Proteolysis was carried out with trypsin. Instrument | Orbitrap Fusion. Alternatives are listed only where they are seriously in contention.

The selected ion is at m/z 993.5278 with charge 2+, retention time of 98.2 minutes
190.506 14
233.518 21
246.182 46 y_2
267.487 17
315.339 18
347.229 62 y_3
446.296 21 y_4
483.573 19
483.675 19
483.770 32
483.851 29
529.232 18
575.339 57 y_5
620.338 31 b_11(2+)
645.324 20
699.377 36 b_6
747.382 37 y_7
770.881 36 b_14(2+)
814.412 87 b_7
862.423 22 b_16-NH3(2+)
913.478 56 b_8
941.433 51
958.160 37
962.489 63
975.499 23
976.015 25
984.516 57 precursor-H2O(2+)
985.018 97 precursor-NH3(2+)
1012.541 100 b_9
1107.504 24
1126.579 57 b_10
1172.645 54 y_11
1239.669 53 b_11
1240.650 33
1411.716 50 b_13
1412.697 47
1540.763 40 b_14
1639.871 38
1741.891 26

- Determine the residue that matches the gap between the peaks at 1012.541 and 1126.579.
  Taking the difference yields 114.038, in agreement with asparagine (N), residue mass 114.043.

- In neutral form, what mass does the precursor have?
  Mass (neutral) 1985.041 Da, computed as (m/z − 1.00728) × 2.

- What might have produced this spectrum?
  RVNTVEDVVNIGDEVTVK (0.99)

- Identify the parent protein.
  Polyribonucleotide nucleotidyltransferase (pnp, C0CZS2, [Clostridium] asparagiforme), residues 659 to 676.

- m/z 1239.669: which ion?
  The identity of the m/z 1239.669 peak is b_11: the first 11 residues (RVNTVEDVVNI), charge 1+.

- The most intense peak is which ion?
  Identity of m/z 1012.541: b_9 - the first 9 residues (RVNTVEDVV), charge 1+.